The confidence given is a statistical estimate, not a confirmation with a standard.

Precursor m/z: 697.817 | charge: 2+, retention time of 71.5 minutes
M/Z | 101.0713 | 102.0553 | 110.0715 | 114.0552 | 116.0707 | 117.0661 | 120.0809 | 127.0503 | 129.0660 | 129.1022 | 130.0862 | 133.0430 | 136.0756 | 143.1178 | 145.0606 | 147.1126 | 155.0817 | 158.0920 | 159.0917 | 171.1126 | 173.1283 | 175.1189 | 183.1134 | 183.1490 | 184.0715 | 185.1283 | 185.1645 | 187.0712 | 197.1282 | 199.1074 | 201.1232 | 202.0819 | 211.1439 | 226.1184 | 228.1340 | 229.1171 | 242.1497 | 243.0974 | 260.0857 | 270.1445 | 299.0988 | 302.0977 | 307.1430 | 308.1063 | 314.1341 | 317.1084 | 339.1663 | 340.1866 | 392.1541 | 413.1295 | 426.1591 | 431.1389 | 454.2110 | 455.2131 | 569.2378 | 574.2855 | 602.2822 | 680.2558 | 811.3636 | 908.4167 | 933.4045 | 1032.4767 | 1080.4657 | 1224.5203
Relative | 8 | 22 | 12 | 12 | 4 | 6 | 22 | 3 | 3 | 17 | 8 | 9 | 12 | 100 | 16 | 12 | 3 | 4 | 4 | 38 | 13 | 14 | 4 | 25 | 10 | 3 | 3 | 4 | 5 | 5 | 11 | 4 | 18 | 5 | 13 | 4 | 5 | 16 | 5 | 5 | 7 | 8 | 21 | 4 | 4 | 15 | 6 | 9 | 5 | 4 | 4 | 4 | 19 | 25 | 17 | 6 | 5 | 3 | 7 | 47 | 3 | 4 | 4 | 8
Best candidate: AVGSGDPLEDFC[Carbamidomethyl]K - 99%
Mods: carbamidomethylation on C12; Explained intensity: 70%; Cleavages seen: 9 of 12; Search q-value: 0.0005; Observed mass: 1393.619 Da; Order taken from the database: A1-V2, G5-D6, L8-E9
Peak labels: 143.1178 is a2, 908.4167 is y7, 171.1126 is b2, 183.1490 is internal-PL-CO, 455.2131 is internal-DPLE, 120.0809 is immonium F, 102.0553 is immonium E, 307.1430 is y2, 454.2110 is y3, 211.1439 is internal-PL, 569.2378 is y4, 129.1022 is y1-H2O, 145.0606 is internal-GS, 317.1084 is internal-GSGD, 228.1340 is b3, 147.1126 is y1, 184.0715 is internal-GSG-H2O, 133.0430 is immonium C(cam), 340.1866 is internal-PLE, 1224.5203 is y11, 130.0862 is y1-NH3, 811.3636 is y6, 117.0661 is internal-GS-CO, 260.0857 is internal-SGD, 602.2822 is internal-PLEDF, 308.1063 is internal-FC[Carbamidomethyl], 1080.4657 is y9, 202.0819 is internal-GSG, 127.0503 is internal-GS-H2O

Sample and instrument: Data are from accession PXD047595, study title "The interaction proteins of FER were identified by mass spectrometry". Sample: Arabidopsis thaliana. Sample details: genotype: FER-GFP transgenic; treatment: FER-GFP pull-down. Proteins were subjected to digestion with trypsin. MS instrument: Q Exactive Plus | fragmentation: HCD.